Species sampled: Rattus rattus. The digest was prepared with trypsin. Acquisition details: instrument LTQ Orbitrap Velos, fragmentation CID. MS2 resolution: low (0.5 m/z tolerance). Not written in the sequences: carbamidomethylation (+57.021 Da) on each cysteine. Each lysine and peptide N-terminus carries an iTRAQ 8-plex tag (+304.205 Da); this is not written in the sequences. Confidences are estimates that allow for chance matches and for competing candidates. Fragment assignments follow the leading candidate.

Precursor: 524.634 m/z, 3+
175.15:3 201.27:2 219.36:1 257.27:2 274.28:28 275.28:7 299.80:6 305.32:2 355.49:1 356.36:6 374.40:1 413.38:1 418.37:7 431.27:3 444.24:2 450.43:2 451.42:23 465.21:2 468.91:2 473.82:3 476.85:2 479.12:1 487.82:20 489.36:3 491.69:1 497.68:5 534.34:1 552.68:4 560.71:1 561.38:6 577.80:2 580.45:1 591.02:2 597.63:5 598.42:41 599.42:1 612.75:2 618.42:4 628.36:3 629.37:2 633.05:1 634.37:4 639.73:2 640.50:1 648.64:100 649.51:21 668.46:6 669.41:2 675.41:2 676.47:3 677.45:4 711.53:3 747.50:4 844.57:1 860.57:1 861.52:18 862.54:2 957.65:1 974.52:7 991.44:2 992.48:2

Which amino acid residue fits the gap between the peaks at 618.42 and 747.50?
The peaks are 129.08 apart, matching glutamate (E) with residue mass 129.04.

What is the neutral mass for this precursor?
Neutral mass = 3 × (m/z − 1.00728) = 1570.880 Da.

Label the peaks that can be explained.
451.42 = y1, 598.42 = y2, 299.80 = y2++, 711.53 = y3, 356.36 = y3++, 418.37 = b1, 489.36 = b2, 618.42 = b3, 747.50 = b4, 861.52 = b5, 431.27 = b5++, 974.52 = b6, 487.82 = b6++, 561.38 = b7++, 599.42 = y2 13C, 862.54 = b5 13C

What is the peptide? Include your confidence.
IAEENIM[+15.9949]K
Confidence: 0.99
Other candidates: none

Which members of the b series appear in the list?
b1, b2, b3, b4, b5, b6 and b7.

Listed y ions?
y1, y2 and y3.